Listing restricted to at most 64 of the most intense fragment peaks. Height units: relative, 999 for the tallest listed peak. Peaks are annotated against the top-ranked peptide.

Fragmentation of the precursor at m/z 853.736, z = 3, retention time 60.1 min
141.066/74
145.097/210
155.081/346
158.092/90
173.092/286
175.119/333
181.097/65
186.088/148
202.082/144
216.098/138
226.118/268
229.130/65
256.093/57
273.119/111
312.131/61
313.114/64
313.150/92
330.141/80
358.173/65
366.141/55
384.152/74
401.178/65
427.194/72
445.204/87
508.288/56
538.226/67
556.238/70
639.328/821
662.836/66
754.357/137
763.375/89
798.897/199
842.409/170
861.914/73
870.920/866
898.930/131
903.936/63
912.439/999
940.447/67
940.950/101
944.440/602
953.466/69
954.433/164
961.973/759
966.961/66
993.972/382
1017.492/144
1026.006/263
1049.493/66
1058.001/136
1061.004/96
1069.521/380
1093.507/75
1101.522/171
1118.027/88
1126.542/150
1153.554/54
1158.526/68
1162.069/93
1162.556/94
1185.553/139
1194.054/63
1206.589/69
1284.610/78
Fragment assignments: a2 = 145.097, b2-18 = 155.081, y1-17 = 158.092, b2 = 173.092, y1 = 175.119, AN internal = 186.088, NS internal = 202.082, SQ internal = 216.098, b3-18 = 226.118, y2-17 = 229.130, ANS internal = 273.119, NSQ-18 internal = 312.131, NSQ internal = 330.141, b4 = 358.173, ANSQ internal = 401.178, b5-18 = 427.194, b5 = 445.204, y4 = 508.288, b6-17 = 556.238, y5 = 639.328, y11(2+) = 662.836, y6 = 754.357, y13(2+) = 763.375, y14(2+) = 798.897, y15(2+) = 842.409, y16-18(2+) = 861.914, y16(2+) = 870.920, y17-64(2+) = 912.439, y17(2+) = 944.440, y8 = 954.433, y18-64(2+) = 961.973, y18(2+) = 993.972, y19-64(2+) = 1026.006, y19-17(2+) = 1049.493, y19(2+) = 1058.001, y20-64(2+) = 1069.521, y9-17 = 1093.507, y20(2+) = 1101.522, y22-17(2+) = 1185.553, y22(2+) = 1194.054, y10-17 = 1206.589
Sequence: ATANSQVM[+15.9949]GSANSTLRAEDMYVAR
Posterior probability: 0.99
Next best: none close
Modifications: oxidation on M8
Formula: C103H171N33O39S2
Calculated mass: 2558.1853 Da
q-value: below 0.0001
Protein: G protein-coupled receptor class C group 5 member C (GPRC5C, A0A9L0RWM3)
Species: Equus caballus
Measured neutral mass: 2558.186 Da
Order not shown by the fragments: A1-T2, A3-N4, N12-S13, T14-R16, A17-E18, Y21-A23

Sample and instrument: Material from Equus caballus was analysed. The protease here was trypsin. Fragmentation mode: HCD.